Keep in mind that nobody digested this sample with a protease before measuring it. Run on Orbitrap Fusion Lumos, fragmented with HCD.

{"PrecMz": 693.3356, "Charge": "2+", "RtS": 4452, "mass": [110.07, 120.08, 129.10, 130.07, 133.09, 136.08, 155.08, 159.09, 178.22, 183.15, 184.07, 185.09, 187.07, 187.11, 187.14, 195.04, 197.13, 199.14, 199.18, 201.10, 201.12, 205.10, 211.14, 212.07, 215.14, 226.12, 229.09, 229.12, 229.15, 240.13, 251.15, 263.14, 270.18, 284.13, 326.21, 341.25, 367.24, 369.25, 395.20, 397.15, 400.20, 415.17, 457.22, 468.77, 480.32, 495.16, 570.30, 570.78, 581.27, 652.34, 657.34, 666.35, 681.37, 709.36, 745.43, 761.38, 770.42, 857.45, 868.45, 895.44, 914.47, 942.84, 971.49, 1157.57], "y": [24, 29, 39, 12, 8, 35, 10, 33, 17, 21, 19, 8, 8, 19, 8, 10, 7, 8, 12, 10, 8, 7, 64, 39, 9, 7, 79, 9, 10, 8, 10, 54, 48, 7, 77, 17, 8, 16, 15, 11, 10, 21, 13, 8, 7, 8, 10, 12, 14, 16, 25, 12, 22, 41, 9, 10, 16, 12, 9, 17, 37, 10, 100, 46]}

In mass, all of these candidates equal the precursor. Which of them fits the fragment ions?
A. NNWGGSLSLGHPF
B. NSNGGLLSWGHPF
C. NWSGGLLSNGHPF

Answer: A

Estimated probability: 99%
Fragment annotation: 263.14 y2 | 400.20 y3 | 457.22 y4 | 570.30 y5 | 657.34 y6 | 770.42 y7 | 857.45 y8 | 914.47 y9 | 971.49 y10 | 1157.57 y11 | 229.09 b2 | 415.17 b3 | 212.07 b2-NH3 | 201.10 a2 | 201.12 internal-SL | 395.20 internal-SLGH | 110.07 immonium H | 120.08 immonium F | 159.09 immonium W